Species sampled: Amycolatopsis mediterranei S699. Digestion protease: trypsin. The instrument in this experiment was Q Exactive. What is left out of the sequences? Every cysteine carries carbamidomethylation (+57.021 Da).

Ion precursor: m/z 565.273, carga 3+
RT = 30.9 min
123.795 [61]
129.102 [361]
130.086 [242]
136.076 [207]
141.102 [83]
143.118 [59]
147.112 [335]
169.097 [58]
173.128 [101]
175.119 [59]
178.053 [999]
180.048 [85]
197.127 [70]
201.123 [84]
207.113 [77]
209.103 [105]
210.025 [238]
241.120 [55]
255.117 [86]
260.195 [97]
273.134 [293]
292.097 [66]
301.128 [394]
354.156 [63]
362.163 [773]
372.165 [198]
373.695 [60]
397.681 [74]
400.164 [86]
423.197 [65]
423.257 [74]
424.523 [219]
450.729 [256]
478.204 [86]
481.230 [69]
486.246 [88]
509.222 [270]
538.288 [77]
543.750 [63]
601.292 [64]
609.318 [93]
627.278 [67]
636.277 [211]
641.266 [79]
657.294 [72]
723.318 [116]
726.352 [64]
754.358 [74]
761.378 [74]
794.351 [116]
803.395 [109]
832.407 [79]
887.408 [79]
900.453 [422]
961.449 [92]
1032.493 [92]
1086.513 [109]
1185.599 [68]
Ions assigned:
y1 +K 147.112
y2 +I 260.195
y3 +Y 423.257
y4 +D 538.288
y5 +A 609.318
y6++ +H 373.695
y7 +G 803.395
y8 +P 900.453
y8++ 450.729
y9++ +A 486.246
y10 +D 1086.513
y11 +V 1185.599
b2 +HY 301.128
b3 +A 372.165
b4 +H 509.222
b4++ 255.117
b6 +VD 723.318
b6++ 362.163
b7 +A 794.351
b7++ 397.681
b12++ 636.277
y1-H2O 129.102
y1-NH3 130.086
b3-H2O 354.156
b12-H2O++ 627.278
a2 273.134
a4 481.230
internal AP-CO 141.102
internal AP 169.097
internal AH 209.103
internal AHVD 423.197
internal PGHAD 478.204
internal PGHADY 641.266
immonium Y 136.076
Putative peptide: HYAHVDAPGHADYIK
Confidence in the match: 0.99
Modified residues: none
Formula: C77H108N22O22
Theoretical neutral mass: 1692.8009 Da
Cleavages seen: 13 of 14
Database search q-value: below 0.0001
Observed mass: 1692.797 Da